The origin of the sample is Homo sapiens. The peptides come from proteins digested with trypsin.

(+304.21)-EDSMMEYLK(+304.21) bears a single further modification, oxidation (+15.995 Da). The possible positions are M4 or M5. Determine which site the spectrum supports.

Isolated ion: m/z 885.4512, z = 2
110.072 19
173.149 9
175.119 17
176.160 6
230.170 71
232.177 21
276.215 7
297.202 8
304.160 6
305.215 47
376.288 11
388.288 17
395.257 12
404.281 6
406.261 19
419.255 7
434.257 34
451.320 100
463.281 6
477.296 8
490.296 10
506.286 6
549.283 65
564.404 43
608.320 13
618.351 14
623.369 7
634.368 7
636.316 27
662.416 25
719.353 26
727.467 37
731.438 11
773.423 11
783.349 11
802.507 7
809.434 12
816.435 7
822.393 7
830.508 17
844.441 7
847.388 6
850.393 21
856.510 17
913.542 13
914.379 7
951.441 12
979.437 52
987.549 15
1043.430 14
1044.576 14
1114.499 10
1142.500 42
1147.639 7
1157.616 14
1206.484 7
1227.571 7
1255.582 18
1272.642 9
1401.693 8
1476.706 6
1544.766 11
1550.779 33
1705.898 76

The peptide is (+304.21)-EDSM(+15.99)MEYLK(+304.21); the site is M4. Modification at M4 explains b4 at 783.349 and y5 at 987.549; modification at M5 does not.

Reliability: very strong
Assigned peaks:
y1 451.320
y2 564.404
y3 727.467
y4 856.510
y5 987.549
b1 434.257
b2 549.283
b3 636.316
b4 783.349
b6 1043.430
y7-CH4SO 1157.616
y8-CH4SO 1272.642
b4-CH4SO 719.353
b5-CH4SO 850.393
b6-CH4SO 979.437
b7-CH4SO 1142.500
b8-CH4SO 1255.582
a1 406.261
a3 608.320
cleaved tag 305.215